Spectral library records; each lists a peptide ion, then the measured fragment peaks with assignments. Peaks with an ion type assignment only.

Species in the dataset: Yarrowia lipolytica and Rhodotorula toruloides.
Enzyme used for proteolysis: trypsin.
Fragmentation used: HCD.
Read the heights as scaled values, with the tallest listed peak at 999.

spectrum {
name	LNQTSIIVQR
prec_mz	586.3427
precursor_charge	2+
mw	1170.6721
• 175.119 | 148 y1
• 200.139 | 96 a2
• 211.106 | 117 b2-NH3
• 212.103 | 38 QT-H2O internal
• 228.133 | 362 b2
• 230.112 | 71 QT internal
• 243.108 | 141 NQ internal
• 286.150 | 46 y2-NH3
• 303.176 | 147 y2
• 339.168 | 90 b3-NH3
• 356.193 | 133 b3
• 402.245 | 382 y3
• 463.774 | 273 y8-H2O++
• 472.781 | 76 y8++
• 515.330 | 513 y4
• 520.796 | 96 y9-H2O++
• 529.800 | 74 y9++
• 628.414 | 357 y5
• 715.445 | 928 y6
• 816.492 | 999 y7
• 927.525 | 124 y8-NH3
• 944.551 | 666 y8
}
Estimated confidence: almost certain

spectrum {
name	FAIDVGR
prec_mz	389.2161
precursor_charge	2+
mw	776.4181
• 120.080 | 999 Imm-F
• 157.133 | 41 AI-CO internal
• 158.091 | 30 y1-NH3
• 175.118 | 104 y1
• 185.127 | 16 AI internal
• 191.117 | 535 a2
• 201.123 | 18 ID-CO internal
• 215.113 | 45 y2-NH3
• 219.112 | 246 b2
• 229.117 | 35 ID internal
• 232.140 | 48 y2
• 280.163 | 18 y5++
• 300.154 | 15 AID internal
• 331.208 | 620 y3
• 429.209 | 33 b4-H2O
• 446.235 | 525 y4
• 542.293 | 19 y5-NH3
• 559.320 | 739 y5
• 630.356 | 432 y6
}
Estimated confidence: almost certain

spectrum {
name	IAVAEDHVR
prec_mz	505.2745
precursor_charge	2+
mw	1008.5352
• 110.071 | 14 Imm-H
• 143.117 | 106 AV-CO internal
• 157.133 | 325 a2
• 171.112 | 90 AV internal
• 175.118 | 90 y1
• 185.128 | 610 b2
• 242.150 | 18 AVA internal
• 274.187 | 42 y2
• 284.196 | 132 b3
• 319.152 | 15 y5-H2O++
• 327.238 | 19 a4
• 328.161 | 31 y5++
• 355.235 | 24 b4
• 363.680 | 199 y6++
• 404.211 | 28 y7-H2O++
• 411.246 | 201 y3
• 413.214 | 624 y7++
• 440.215 | 19 y8-NH3++
• 448.732 | 378 y8++
• 496.270 | 38 parent-H2O++
• 526.273 | 153 y4
• 637.304 | 21 y5-H2O
• 655.315 | 344 y5
• 708.348 | 30 y6-H2O
• 709.323 | 27 y6-NH3
• 726.352 | 999 y6
• 736.356 | 33 b7
• 807.412 | 30 y7-H2O
• 825.420 | 889 y7
• 896.458 | 432 y8
}
Estimated confidence: almost certain

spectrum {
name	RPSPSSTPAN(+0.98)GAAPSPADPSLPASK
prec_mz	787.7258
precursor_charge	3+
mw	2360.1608
• 129.102 | 23 y1-H2O
• 141.102 | 50 PA-CO internal
• 157.097 | 73 PS-CO internal
• 169.097 | 52 PA internal
• 185.092 | 120 PS internal
• 234.145 | 38 y2
• 244.092 | 34 AN(+0.98)G internal
• 254.162 | 28 b2
• 256.129 | 45 APS internal
• 284.124 | 111 PAN(+0.98) internal
• 341.146 | 118 PAN(+0.98)G internal
• 371.156 | 43 SPAD internal
• 402.236 | 330 y4
• 412.182 | 43 PAN(+0.98)GA internal
• 441.223 | 25 b9++
• 468.212 | 118 PSPAD internal
• 483.219 | 36 PAN(+0.98)GAA internal
• 491.766 | 562 y10++
• 515.324 | 28 y5
• 527.254 | 211 b11++
• 535.285 | 66 y11++
• 553.768 | 66 b12-H2O++
• 562.773 | 301 b12++
• 574.804 | 56 y12-H2O++
• 583.809 | 461 y12++
• 589.286 | 82 b13-H2O++
• 598.292 | 116 b13++
• 612.311 | 45 b6
• 619.326 | 84 y13++
• 685.367 | 38 a7
• 695.347 | 73 b7-H2O
• 699.406 | 541 y7
• 713.362 | 328 b7
• 765.378 | 77 b17-H2O++
• 814.432 | 135 y8
• 831.891 | 26 b18++
• 881.454 | 171 b9
• 885.470 | 61 y9
• 971.474 | 28 b21-H2O++
• 982.523 | 368 y10
• 996.476 | 204 b10
• 1053.496 | 116 b11
• 1069.556 | 133 y11
• 1096.544 | 58 a12
• 1124.538 | 216 b12
• 1148.605 | 49 y12-H2O
• 1166.609 | 852 y12
• 1167.584 | 228 a13
• 1177.568 | 71 b13-H2O
• 1195.575 | 999 b13
• 1237.640 | 46 y13
• 1361.646 | 36 b15-H2O
• 1379.652 | 56 b15
}
Estimated confidence: almost certain